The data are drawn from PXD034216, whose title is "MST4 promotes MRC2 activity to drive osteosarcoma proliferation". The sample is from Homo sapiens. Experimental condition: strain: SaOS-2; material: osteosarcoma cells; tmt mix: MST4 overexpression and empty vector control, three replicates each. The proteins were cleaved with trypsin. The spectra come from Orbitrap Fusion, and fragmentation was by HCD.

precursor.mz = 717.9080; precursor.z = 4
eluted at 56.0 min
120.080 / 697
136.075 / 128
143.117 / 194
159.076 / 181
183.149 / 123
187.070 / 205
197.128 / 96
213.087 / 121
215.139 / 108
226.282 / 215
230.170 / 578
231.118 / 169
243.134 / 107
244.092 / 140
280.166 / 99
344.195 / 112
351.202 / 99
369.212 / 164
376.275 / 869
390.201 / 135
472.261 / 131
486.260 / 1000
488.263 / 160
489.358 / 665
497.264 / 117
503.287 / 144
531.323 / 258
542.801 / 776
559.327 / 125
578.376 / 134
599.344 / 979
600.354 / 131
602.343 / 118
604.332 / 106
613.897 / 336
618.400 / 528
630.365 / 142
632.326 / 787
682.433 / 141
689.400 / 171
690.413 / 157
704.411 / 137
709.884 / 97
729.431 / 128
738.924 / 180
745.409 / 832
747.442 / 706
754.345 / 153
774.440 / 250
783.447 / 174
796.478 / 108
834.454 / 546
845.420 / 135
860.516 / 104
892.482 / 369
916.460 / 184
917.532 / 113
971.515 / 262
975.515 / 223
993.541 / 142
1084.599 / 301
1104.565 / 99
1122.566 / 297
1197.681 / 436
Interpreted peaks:
376.275: y1 +K(tmt)
489.358: y2 +L
618.400: y3 +E
747.442: y4 +E
559.327: b3 +(tmt)-TVE
834.454: b5 +FQ
971.515: b6 +H
486.260: b6²⁺
1084.599: b7 +I
542.801: b7²⁺
1197.681: b8 +I
599.344: b8²⁺
704.411: b10²⁺ +PI
783.447: b12²⁺ +SA
729.431: y4-H2O
738.924: b11-H2O²⁺
774.440: b12-H2O²⁺
159.076: internal-SA
187.070: internal-GE
215.139: internal-IE-CO
243.134: internal-IE
244.092: internal-GEG
369.212: internal-PISA
120.080: imm. F
230.170: whole tag
Leading candidate: (tmt)-TVEFQHIIPISAVTGEGIEELK(tmt), 99%
Mods: a TMT 6/10/11-plex tag on the N-terminus and a TMT 6/10/11-plex tag on K22 | Chemical formula: C125[13C]8H216N28[15N]2O39 | Calculated mass: 2867.6050 Da | Backbone bonds with an ion: 11 of 21 | Protein: GTP-binding protein 10 (GTPBP10, A4D1E9) | Protein positions: 315-336 | Taxon: Homo sapiens | Precursor neutral mass: 2867.603 Da